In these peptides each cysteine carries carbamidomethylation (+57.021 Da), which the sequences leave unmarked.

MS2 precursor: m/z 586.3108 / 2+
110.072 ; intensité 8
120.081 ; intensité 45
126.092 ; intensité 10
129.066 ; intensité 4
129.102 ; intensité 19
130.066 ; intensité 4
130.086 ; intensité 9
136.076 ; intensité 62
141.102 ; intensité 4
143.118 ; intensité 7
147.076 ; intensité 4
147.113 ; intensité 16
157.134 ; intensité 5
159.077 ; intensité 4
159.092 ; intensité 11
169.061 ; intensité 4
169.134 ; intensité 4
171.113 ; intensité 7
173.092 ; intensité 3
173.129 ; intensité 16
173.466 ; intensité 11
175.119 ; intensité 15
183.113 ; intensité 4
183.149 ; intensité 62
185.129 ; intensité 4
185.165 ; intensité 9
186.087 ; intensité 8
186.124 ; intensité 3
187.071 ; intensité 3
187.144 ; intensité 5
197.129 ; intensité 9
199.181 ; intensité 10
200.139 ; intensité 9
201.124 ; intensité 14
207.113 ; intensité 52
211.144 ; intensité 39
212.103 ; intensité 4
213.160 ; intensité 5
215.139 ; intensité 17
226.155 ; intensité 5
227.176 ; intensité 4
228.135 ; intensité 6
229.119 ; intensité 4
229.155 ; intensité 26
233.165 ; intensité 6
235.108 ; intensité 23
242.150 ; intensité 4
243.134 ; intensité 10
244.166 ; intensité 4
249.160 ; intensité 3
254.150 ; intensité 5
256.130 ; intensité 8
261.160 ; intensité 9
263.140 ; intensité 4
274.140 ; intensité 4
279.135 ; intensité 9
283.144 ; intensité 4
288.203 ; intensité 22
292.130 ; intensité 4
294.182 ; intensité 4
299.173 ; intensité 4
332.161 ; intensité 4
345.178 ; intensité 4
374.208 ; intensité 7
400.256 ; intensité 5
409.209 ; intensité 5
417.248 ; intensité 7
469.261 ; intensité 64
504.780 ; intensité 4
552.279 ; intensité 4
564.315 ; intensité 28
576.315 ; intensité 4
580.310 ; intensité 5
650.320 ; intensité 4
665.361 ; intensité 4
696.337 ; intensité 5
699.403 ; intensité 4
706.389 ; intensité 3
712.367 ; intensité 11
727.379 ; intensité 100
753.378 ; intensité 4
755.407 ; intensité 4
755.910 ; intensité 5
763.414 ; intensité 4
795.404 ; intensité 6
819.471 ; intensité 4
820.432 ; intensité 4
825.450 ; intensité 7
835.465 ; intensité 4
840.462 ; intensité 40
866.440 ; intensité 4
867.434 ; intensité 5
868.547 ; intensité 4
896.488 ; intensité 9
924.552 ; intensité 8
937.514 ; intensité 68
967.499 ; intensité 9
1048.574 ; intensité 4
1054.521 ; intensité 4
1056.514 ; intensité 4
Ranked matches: {"YAPIYFELR": "99%"}
Modifications: none
Elemental formula: C58H82N12O14
Cleavages seen: 8 of 8
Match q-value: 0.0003
Precursor neutral mass: 1170.607 Da
Fragment ions: 727.379: y5; 937.514: y7; 469.261: y7^2; 183.149: int(PI-CO); 136.076: imm. Y; 207.113: a2; 120.081: imm. F; 840.462: y6; 211.144: int(PI); 564.315: y4; 235.108: b2; 288.203: y2; 215.139: int(EL-CO); 175.119: y1; 243.134: int(EL); 417.248: y3; 374.208: int(PIY); 332.161: b3; 650.320: int(PIYFE); 504.780: y8^2

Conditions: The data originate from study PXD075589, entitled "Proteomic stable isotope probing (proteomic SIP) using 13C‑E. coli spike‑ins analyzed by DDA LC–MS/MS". Conditions of this sample: organism: mouse gut microbiome with Escherichia coli spike-in; material: feces peptides spiked with E. coli peptides; treatment: 13C-labeled E. coli peptide spike-in; dose: 2 atom% 13C. Enzyme: trypsin. The peptide ions were fragmented by HCD; the mass spectrometer was Orbitrap Fusion.